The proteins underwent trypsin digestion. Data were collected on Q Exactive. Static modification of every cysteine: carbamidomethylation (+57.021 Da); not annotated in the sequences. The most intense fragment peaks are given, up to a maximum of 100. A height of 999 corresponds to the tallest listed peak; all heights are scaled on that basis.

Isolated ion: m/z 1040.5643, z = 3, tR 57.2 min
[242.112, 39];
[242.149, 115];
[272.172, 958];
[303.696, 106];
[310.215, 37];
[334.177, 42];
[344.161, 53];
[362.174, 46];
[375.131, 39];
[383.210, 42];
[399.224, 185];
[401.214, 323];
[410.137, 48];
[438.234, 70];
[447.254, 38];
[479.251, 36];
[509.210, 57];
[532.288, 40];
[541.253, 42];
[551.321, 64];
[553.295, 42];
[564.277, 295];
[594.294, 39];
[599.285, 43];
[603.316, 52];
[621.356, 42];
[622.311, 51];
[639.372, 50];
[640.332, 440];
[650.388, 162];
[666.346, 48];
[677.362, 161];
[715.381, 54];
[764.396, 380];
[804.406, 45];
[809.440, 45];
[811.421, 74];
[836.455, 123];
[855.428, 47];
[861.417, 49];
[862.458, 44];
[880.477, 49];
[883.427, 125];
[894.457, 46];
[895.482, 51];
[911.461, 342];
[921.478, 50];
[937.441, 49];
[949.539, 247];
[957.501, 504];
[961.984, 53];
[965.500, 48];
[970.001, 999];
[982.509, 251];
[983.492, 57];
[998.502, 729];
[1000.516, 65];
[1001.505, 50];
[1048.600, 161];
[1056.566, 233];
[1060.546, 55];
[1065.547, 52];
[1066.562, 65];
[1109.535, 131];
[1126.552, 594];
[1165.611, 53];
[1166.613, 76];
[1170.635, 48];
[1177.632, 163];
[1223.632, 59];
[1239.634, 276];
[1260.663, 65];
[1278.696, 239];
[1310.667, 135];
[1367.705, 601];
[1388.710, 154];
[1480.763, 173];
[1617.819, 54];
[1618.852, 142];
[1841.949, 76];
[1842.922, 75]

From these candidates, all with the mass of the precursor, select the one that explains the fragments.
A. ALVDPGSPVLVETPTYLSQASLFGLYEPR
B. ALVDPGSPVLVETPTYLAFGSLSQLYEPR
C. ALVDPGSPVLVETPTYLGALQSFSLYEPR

C. Matched b and y ions stand at 16 for A, 16 for B and 22 for C.

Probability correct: 0.90
Ions assigned: [(272.172, "y2+"), (401.214, "y3+"), (564.277, "y4+"), (677.362, "y5+"), (764.396, "y6+"), (911.461, "y7+"), (998.502, "y8+"), (1126.552, "y9+"), (1239.634, "y10+"), (1310.667, "y11+"), (1367.705, "y12+"), (1480.763, "y13+"), (1841.949, "y16+"), (921.478, "y16++"), (399.224, "b4+"), (553.295, "b6+"), (640.332, "b7+"), (836.455, "b9+"), (949.539, "b10+"), (1048.600, "b11+"), (1177.632, "b12+"), (1278.696, "b13+"), (383.210, "y3-H2O+"), (1109.535, "y9-NH3+"), (622.311, "b7-H2O+"), (1260.663, "b13-H2O+"), (242.112, "int(PGS)"), (242.149, "int(LQ)"), (310.215, "int(PVL)"), (334.177, "int(YLG)"), (344.161, "int(PTY-H2O)"), (362.174, "int(PTY)"), (438.234, "int(PGSPV)"), (551.321, "int(PGSPVL)"), (603.316, "int(PTYLGA)"), (639.372, "int(PVLVET)")]